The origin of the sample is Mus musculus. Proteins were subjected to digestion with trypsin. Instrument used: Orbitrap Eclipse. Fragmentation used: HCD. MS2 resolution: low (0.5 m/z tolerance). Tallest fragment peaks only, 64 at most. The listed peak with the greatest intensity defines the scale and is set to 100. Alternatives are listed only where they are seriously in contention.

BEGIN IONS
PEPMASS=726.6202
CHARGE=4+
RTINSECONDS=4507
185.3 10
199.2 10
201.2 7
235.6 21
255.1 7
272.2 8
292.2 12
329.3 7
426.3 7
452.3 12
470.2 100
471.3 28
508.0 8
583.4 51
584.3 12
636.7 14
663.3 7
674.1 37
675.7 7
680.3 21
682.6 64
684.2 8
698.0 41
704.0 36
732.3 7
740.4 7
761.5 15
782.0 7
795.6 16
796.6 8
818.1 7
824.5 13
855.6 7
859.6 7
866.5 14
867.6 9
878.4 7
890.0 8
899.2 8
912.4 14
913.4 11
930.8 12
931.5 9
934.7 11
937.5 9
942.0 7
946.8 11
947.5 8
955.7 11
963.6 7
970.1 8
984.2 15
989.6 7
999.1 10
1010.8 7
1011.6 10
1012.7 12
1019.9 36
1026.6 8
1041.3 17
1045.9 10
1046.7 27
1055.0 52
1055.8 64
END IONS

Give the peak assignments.
470.2 (y4), 235.6 (y4^2), 583.4 (y5 +L), 292.2 (y5^2), 682.6 (y6 +V), 795.6 (y7 +L), 866.5 (y8 +A), 329.3 (b4), 855.6 (b15^2), 899.2 (b16^2 +S), 955.7 (b17^2 +L), 1019.9 (b18^2 +Q), 680.3 (b18^3), 1055.0 (b19^2 +A), 704.0 (b19^3), 452.3 (y4-H2O), 890.0 (b16-H2O^2), 471.3 (y4 13C), 584.3 (y5 13C), 796.6 (y7 13C), 867.6 (y8 13C)

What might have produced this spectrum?
LGTGFSDEELEEHHQSLQALVLPTPR - 0.99